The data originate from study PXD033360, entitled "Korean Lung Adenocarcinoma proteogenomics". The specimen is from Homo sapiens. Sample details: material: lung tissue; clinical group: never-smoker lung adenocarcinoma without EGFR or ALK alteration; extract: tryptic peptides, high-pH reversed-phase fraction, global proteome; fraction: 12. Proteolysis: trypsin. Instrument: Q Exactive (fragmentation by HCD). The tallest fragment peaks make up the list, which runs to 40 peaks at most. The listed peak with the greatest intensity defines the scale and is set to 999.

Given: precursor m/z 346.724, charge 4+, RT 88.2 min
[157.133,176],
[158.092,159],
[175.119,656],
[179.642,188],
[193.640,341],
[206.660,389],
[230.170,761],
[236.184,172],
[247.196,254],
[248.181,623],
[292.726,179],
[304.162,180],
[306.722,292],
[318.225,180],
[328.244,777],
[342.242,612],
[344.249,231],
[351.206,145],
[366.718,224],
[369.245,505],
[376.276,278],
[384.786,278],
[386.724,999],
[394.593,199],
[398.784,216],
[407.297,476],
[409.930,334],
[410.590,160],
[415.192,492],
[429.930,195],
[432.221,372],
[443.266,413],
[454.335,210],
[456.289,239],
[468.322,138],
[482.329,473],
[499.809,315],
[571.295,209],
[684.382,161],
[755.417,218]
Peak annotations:
- y1+ +R, 175.119
- y2+ +E, 304.162
- y3+ +Q, 432.221
- y5++ +LR, 351.206
- y6++ +A, 386.724
- y7++ +I, 443.266
- y8++ +L, 499.809
- b1++ +[TMT6plex]-R, 193.640
- b3++ +LI, 306.722
- b4++ +A, 342.242
- b5++ +L, 398.784
- b6+++ +R, 318.225
- y1-NH3+, 158.092
- y3-NH3+, 415.192
- y4-NH3+, 571.295
- y5-NH3+, 684.382
- y6-NH3+, 755.417
- b2-NH3+, 482.329
- b6-NH3++, 468.322
- whole tag, 230.170
Peptide candidates:
* [TMT6plex]-RLIALRQER 0.99
Mods: a TMT 6/10/11-plex tag on the N-terminus | Formula: C57[13C]4H111N20[15N]O15 | Calculated mass: 1382.8673 Da | Bonds covered: 8 of 8 | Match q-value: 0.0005 | Taxon: Homo sapiens